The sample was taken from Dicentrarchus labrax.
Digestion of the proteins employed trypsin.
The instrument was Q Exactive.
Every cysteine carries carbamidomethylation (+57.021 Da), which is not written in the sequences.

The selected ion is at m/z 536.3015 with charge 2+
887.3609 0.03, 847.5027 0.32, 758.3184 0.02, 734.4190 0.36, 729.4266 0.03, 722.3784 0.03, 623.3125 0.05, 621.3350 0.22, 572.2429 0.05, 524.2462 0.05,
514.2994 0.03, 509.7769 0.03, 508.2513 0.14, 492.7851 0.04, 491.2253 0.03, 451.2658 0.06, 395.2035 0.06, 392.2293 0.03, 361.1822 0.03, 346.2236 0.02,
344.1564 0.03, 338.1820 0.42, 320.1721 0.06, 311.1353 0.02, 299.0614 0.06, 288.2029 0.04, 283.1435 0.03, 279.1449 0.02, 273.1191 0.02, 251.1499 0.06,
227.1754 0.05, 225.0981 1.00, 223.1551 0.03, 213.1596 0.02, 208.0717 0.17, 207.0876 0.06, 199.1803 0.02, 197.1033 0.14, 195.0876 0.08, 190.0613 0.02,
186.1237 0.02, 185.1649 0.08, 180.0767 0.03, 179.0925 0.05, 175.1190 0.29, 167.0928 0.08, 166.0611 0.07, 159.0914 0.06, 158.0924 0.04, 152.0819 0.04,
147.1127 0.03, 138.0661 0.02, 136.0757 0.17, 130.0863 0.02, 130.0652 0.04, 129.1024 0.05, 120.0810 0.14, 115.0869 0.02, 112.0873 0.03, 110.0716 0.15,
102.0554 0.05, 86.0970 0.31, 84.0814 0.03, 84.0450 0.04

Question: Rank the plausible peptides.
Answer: SHLLLFADR [0.99]

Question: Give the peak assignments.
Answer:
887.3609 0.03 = none, 847.5027 0.32 = y(7), 758.3184 0.02 = none, 734.4190 0.36 = y(6), 729.4266 0.03 = none, 722.3784 0.03 = none, 623.3125 0.05 = none, 621.3350 0.22 = y(5), 572.2429 0.05 = none, 524.2462 0.05 = none,
514.2994 0.03 = none, 509.7769 0.03 = none, 508.2513 0.14 = y(4), 492.7851 0.04 = y(8)++, 491.2253 0.03 = y(4)-NH3, 451.2658 0.06 = b(4), 395.2035 0.06 = none, 392.2293 0.03 = none, 361.1822 0.03 = y(3), 346.2236 0.02 = none,
344.1564 0.03 = y(3)-NH3, 338.1820 0.42 = b(3), 320.1721 0.06 = b(3)-H2O, 311.1353 0.02 = none, 299.0614 0.06 = none, 288.2029 0.04 = none, 283.1435 0.03 = none, 279.1449 0.02 = none, 273.1191 0.02 = y(2)-NH3, 251.1499 0.06 = int. HL,
227.1754 0.05 = int. LL, 225.0981 1.00 = b(2), 223.1551 0.03 = int. HL-CO, 213.1596 0.02 = none, 208.0717 0.17 = none, 207.0876 0.06 = b(2)-H2O, 199.1803 0.02 = int. LL-CO, 197.1033 0.14 = a(2), 195.0876 0.08 = none, 190.0613 0.02 = none,
186.1237 0.02 = none, 185.1649 0.08 = none, 180.0767 0.03 = none, 179.0925 0.05 = none, 175.1190 0.29 = y(1), 167.0928 0.08 = none, 166.0611 0.07 = none, 159.0914 0.06 = none, 158.0924 0.04 = y(1)-NH3, 152.0819 0.04 = none,
147.1127 0.03 = none, 138.0661 0.02 = none, 136.0757 0.17 = none, 130.0863 0.02 = none, 130.0652 0.04 = none, 129.1024 0.05 = none, 120.0810 0.14 = immonium F, 115.0869 0.02 = none, 112.0873 0.03 = immonium R-NH3, 110.0716 0.15 = immonium H,
102.0554 0.05 = none, 86.0970 0.31 = immonium L/I, 84.0814 0.03 = none, 84.0450 0.04 = none
Another precursor seems to contribute: RDNGEWEVVEGYR (3+, m/z 536.92): y(3) 395.20, y(4) 524.25, b(5) 572.24, y(5) 623.31, y(6) 722.38, b(6) 758.32, b(7) 887.36